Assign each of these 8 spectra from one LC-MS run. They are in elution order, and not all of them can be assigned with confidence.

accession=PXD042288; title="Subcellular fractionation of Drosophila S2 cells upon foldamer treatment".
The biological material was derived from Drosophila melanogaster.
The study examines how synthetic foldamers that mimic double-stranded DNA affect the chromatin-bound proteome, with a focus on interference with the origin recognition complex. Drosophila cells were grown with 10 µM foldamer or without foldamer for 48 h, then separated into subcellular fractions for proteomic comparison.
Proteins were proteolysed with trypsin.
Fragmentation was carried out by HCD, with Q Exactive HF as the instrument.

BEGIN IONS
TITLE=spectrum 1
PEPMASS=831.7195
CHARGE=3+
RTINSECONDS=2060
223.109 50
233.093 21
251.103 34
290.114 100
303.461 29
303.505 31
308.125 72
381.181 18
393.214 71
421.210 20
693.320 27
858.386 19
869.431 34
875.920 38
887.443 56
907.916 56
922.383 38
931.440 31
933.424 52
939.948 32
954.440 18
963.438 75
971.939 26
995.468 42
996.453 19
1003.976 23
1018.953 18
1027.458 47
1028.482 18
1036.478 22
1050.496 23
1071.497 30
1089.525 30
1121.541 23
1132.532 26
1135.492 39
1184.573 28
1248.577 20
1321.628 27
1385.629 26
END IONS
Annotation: none made
Possible identities: unknown

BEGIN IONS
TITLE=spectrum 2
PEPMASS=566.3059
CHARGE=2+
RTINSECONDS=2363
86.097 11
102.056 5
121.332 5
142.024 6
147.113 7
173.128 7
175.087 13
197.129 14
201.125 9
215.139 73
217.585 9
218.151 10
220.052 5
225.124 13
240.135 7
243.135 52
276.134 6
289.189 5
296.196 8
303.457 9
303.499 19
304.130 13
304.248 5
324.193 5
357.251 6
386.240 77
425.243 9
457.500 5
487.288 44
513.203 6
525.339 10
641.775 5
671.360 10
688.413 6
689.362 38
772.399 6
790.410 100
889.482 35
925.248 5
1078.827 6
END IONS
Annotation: none made
Possible identities: no confident match

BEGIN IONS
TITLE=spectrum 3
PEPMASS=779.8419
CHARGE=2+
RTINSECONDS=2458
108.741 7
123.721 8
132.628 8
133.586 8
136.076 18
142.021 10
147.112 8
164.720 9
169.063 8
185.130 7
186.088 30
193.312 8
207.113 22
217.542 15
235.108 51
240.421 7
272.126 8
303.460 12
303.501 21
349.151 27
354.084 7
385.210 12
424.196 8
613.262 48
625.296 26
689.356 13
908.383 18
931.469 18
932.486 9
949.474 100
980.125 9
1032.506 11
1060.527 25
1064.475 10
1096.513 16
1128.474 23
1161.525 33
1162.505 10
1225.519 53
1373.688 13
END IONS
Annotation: y1 at 147.112; y7 at 908.383; y9 at 1128.474; y10 at 1225.519; y10²⁺ at 613.262; b2 at 235.108; b10 at 1162.505; y9-CH4SO at 1064.475; y10-CH4SO at 1161.525; a2 at 207.113; immonium Y at 136.076
Possible identities:
- YAVPGYYM[Oxidation]NSYSK | 65%
Apparently also in the isolation window: GQYLM[Oxidation]PNIGYGSNK, 2+, precursor 779.37. Ions: b2 at 186.088; b3 at 349.151; y6 at 625.296; y9 at 949.474; y10 at 1096.513

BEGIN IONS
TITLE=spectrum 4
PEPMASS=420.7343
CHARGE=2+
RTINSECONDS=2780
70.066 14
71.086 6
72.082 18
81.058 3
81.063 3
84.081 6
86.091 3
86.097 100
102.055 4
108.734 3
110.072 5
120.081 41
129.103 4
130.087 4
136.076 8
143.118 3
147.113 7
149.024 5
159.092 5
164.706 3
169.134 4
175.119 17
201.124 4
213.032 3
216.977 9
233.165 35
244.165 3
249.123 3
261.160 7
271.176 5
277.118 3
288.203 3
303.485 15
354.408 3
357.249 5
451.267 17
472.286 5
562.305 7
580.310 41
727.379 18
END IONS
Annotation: none made
Possible identities: no confident match

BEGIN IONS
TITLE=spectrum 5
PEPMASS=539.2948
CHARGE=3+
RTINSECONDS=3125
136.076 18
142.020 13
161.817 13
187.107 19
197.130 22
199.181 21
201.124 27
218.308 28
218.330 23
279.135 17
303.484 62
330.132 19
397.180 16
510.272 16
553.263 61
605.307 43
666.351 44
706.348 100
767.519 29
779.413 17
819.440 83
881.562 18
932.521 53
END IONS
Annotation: y5 at 605.307; y6 at 706.348; y7 at 819.440; y8 at 932.521; b5-H2O at 553.263; b6-H2O at 666.351; internal DVD at 330.132; internal TGHT at 397.180; immonium Y at 136.076
Possible identities:
- QLDVDILITGHTYK | 90%

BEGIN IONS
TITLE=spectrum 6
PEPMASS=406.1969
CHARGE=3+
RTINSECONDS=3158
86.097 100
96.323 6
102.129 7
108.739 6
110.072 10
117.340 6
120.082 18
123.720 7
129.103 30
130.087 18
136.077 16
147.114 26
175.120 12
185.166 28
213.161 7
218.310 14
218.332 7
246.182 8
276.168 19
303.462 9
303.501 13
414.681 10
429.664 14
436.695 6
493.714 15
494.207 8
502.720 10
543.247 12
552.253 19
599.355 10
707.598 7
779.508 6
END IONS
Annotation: none made
Possible identities: unassigned

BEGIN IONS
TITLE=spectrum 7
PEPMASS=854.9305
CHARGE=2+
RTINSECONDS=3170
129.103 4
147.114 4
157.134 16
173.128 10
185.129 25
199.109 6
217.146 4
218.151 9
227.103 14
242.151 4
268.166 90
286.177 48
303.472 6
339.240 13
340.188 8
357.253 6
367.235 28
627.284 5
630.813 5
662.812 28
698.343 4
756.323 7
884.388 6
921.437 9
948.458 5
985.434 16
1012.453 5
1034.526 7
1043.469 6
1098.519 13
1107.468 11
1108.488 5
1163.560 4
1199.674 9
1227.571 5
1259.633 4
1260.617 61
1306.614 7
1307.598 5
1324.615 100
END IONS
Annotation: none made
Possible identities: unassigned

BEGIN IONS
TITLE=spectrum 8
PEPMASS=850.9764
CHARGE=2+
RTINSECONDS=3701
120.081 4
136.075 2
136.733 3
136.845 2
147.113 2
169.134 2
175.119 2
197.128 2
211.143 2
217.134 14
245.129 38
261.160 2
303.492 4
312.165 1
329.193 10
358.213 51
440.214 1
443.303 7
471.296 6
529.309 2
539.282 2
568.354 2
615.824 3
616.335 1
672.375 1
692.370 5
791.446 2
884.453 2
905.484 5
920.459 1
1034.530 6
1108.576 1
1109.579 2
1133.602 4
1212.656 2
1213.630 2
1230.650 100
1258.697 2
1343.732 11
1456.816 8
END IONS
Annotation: none made
Possible identities: not identified